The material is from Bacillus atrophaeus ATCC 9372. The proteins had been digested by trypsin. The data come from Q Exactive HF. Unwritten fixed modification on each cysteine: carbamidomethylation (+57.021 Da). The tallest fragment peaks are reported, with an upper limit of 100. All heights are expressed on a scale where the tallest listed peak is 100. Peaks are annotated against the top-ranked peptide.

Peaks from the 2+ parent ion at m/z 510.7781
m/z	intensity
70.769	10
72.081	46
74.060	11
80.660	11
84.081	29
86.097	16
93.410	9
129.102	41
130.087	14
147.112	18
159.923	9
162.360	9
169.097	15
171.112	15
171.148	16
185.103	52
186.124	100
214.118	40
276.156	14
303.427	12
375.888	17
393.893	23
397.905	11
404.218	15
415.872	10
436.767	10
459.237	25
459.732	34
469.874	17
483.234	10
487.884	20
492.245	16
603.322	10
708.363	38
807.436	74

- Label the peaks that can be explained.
  * 147.11 = y1 +K
* 276.16 = y2 +E
* 708.36 = y5 +FRE
* 807.44 = y6 +V
* 404.22 = y6++
* 214.12 = b2 +NV
* 129.10 = y1-H2O
* 130.09 = y1-NH3
* 186.12 = a2
* 72.08 = immonium V
* 84.08 = immonium K-NH3

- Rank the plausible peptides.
  NVVFREEK
Match confidence: confident, 99%